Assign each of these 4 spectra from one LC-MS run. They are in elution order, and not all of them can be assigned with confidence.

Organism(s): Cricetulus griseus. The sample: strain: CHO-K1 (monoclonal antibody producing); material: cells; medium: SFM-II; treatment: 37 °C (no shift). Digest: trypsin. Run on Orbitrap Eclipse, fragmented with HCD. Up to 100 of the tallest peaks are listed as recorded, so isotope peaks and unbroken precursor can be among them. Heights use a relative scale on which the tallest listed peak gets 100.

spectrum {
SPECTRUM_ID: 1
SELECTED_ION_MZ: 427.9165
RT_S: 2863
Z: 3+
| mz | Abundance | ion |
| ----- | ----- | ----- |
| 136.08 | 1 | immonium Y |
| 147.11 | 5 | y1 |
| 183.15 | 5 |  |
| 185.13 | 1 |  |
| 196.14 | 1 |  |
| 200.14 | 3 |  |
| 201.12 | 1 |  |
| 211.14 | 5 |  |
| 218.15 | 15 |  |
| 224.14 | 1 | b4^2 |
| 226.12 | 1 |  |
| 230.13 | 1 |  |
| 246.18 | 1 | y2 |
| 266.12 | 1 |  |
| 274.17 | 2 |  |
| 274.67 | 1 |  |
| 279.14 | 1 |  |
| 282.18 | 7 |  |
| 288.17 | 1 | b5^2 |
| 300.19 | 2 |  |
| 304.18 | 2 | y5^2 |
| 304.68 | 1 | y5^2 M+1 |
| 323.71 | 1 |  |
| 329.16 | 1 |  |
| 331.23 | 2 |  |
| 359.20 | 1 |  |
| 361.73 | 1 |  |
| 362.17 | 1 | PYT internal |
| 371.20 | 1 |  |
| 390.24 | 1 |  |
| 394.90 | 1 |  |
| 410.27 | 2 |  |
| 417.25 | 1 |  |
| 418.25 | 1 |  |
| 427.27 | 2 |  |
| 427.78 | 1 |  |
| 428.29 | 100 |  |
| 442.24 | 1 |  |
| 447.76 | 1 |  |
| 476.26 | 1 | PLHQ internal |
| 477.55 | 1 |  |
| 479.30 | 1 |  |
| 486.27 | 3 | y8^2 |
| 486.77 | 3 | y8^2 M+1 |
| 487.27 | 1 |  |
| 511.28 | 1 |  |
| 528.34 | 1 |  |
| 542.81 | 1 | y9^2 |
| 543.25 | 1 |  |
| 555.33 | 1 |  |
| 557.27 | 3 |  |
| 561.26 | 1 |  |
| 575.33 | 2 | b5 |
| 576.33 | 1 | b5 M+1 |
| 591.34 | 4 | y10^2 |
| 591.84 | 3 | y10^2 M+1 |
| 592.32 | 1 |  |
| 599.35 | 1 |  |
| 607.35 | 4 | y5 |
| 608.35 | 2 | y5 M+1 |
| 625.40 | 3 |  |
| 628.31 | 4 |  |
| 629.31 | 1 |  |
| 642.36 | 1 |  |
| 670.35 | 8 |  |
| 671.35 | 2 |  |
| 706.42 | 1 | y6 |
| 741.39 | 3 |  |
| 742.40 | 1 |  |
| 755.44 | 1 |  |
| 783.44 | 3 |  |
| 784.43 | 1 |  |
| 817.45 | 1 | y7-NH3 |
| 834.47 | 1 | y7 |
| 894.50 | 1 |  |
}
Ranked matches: {"VPLHQVPYTVK picked at isotope +1": 0.99}
Intensity explained: 17%
Neutral mass: 1280.728 Da (M+1 peak)
Stretches of unproven order: P7-T9

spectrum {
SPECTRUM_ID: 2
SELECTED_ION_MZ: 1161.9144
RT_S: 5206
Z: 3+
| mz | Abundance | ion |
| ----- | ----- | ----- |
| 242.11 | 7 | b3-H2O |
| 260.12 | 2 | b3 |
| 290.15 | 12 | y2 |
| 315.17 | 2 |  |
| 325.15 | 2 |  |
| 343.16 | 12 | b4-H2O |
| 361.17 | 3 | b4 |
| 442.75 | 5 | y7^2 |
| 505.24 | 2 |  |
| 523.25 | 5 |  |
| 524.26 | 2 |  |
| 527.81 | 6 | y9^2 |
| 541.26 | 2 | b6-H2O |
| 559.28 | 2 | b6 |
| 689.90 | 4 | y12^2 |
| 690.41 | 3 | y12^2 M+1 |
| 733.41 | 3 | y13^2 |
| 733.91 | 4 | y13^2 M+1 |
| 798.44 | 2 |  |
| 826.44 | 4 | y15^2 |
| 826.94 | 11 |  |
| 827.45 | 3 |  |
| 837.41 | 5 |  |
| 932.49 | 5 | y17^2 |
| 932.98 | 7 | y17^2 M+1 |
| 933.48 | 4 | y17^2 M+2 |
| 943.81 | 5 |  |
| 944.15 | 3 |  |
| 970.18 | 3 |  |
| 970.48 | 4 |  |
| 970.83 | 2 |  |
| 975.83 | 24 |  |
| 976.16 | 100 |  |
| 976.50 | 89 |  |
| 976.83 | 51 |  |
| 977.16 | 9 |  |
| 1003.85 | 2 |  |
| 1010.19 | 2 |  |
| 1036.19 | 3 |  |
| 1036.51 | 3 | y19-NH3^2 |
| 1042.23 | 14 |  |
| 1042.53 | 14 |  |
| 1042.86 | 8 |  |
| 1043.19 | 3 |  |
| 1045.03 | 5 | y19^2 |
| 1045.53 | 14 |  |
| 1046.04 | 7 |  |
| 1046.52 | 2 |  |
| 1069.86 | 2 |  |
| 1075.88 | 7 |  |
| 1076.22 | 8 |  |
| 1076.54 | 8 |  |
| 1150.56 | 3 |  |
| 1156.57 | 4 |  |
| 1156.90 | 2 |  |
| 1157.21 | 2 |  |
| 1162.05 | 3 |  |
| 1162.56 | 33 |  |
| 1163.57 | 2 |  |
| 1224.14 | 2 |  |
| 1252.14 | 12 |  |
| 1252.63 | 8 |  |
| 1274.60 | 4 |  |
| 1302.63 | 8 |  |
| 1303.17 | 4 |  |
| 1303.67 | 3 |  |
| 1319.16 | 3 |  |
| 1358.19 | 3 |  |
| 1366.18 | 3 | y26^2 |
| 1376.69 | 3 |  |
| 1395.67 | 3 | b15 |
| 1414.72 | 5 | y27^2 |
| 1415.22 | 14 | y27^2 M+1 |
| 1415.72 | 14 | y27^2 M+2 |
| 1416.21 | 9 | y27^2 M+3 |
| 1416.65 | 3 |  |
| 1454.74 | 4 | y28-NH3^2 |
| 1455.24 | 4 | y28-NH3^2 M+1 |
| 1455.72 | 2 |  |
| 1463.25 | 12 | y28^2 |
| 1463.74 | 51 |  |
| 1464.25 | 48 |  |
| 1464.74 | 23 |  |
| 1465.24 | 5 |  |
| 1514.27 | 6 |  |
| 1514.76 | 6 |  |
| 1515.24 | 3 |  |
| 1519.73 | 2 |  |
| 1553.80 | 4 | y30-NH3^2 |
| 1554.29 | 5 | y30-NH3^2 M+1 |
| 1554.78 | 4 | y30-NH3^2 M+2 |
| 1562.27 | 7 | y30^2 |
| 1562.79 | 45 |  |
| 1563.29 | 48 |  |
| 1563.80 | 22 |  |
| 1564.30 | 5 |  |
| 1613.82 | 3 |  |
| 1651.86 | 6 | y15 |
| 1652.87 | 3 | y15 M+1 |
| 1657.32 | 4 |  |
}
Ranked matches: {"TASTPTPPQTGGGLEPQPN[Deamidated]GESPQVAVIIRPDDR": 0.85, "something unlisted": 0.15}
Mass error: -1.8 ppm
Intensity explained: 19%
Neutral mass: 3482.721 Da
Stretches of unproven order: T1-S3, P5-T6, Q9-E15, P16-Q17, P18-N19, G20-E21, P23-V25, A26-V27, I28-D32, D33-R34

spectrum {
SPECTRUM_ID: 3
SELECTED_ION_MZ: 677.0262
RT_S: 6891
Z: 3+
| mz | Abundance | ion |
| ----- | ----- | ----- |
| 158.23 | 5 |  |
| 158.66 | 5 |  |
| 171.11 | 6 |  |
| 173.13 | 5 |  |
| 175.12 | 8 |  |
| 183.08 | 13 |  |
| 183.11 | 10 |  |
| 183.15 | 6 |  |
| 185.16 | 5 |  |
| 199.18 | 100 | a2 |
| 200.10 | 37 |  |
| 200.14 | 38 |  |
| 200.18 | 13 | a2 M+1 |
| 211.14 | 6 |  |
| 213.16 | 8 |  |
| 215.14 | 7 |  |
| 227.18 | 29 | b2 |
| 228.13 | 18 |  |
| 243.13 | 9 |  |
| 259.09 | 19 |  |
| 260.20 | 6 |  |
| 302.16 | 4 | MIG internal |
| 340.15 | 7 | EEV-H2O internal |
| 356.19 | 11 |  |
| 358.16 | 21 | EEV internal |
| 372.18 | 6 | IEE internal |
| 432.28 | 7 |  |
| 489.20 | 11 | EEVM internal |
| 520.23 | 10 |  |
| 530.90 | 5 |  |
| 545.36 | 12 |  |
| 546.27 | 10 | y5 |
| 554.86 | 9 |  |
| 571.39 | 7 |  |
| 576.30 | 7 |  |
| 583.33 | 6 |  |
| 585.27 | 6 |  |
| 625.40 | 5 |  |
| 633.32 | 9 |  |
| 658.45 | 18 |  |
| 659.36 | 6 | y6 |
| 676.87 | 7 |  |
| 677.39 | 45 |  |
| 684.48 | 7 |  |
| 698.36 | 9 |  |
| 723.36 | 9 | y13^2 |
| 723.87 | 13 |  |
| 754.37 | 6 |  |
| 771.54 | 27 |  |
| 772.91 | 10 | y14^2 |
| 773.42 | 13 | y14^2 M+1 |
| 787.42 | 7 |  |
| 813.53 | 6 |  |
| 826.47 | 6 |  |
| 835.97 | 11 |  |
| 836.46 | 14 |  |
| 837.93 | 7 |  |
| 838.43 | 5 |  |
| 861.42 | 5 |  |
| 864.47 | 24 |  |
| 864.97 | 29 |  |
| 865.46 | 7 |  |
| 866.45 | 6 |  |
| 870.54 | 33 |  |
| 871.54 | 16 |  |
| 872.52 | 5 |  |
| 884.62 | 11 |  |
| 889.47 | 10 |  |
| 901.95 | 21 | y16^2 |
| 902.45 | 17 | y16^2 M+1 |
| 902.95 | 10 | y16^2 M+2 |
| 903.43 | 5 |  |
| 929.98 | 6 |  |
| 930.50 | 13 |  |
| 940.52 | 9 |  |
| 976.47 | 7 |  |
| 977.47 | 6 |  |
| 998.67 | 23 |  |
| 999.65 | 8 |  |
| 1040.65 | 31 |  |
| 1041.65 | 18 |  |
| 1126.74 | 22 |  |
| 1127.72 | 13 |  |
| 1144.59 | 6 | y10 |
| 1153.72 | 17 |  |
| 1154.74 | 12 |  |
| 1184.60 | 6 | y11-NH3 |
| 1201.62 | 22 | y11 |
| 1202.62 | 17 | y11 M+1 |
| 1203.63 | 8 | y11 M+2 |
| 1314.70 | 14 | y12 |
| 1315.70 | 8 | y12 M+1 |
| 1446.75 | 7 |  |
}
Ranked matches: {"LIEEVMIGEDKLIHFSGV": 0.90}
Mass error: -1.7 ppm
Intensity explained: 31%
Organism: Cricetulus griseus
Neutral mass: 2028.057 Da
Stretches of unproven order: E9-L12, H14-V18

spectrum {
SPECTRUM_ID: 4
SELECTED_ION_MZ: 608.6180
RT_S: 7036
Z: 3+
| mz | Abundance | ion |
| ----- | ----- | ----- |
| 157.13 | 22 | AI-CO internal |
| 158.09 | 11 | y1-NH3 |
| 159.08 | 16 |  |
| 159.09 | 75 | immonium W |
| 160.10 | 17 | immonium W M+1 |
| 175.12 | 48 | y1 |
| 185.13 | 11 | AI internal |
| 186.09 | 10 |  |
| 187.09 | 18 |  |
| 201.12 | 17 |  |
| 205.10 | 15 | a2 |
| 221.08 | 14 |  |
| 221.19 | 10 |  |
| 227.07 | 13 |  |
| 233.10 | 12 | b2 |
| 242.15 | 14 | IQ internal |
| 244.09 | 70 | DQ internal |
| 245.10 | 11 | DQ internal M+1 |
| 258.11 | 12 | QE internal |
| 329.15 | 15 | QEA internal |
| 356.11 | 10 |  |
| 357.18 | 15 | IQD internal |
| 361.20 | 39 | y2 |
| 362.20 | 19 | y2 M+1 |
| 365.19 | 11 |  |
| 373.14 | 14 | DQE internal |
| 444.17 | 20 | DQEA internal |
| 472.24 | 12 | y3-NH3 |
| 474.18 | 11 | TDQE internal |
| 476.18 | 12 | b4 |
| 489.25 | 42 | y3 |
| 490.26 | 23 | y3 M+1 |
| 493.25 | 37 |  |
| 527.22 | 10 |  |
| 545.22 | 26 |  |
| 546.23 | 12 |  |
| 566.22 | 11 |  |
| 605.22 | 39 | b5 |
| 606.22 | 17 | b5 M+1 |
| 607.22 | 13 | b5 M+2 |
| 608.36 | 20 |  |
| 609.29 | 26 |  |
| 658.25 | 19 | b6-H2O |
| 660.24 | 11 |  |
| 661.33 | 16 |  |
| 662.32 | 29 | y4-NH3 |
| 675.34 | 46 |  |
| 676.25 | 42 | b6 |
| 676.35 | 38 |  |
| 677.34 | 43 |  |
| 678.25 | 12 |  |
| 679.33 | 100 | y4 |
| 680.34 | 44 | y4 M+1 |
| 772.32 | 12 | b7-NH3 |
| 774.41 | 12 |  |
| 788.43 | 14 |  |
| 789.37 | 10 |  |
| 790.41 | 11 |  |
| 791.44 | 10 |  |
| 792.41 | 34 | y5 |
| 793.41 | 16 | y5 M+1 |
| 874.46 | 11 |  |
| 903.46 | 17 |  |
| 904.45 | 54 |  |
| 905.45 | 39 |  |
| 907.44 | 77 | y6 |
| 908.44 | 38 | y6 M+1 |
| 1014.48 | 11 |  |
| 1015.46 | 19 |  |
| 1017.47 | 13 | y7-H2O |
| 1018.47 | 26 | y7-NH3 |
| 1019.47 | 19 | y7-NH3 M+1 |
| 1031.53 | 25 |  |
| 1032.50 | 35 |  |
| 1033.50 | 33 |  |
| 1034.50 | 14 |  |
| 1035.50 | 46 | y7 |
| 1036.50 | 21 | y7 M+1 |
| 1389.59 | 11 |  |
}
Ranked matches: {"MTDQEAIQDLW[Trp->Kynurenin]QWR": 0.75, "MTDQEAIQDLWQW[Trp->Kynurenin]R": 0.10, "something unlisted": 0.15}
Positional isomers that this scan does not fully resolve.
Neutral mass: 1822.832 Da